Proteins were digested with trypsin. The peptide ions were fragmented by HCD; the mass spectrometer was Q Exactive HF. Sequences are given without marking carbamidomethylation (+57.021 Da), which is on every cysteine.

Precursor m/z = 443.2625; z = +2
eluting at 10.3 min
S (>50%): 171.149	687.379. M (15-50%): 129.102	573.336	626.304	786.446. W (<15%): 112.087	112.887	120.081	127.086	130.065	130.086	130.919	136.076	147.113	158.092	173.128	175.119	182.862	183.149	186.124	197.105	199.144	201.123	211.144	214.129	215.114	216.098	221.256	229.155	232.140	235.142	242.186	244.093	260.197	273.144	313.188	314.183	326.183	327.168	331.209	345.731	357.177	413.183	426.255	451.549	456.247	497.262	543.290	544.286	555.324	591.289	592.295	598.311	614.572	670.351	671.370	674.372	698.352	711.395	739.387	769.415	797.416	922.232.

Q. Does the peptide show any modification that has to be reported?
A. No, none to report.

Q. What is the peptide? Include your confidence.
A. VVNELVGR (0.99)

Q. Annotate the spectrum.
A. 112.09 (Imm-R-NH3) | 158.09 (y(1)-NH3) | 171.15 (a(2)) | 175.12 (y(1)) | 199.14 (b(2)) | 214.13 (y(2)-H2O) | 215.11 (y(2)-NH3) | 216.10 (int(NE-CO)) | 232.14 (y(2)) | 244.09 (int(NE)) | 313.19 (b(3)) | 314.18 (y(3)-NH3) | 331.21 (y(3)) | 357.18 (int(NEL)) | 456.25 (int(VNEL)) | 573.34 (y(5)) | 670.35 (y(6)-NH3) | 687.38 (y(6)) | 769.42 (y(7)-NH3) | 786.45 (y(7))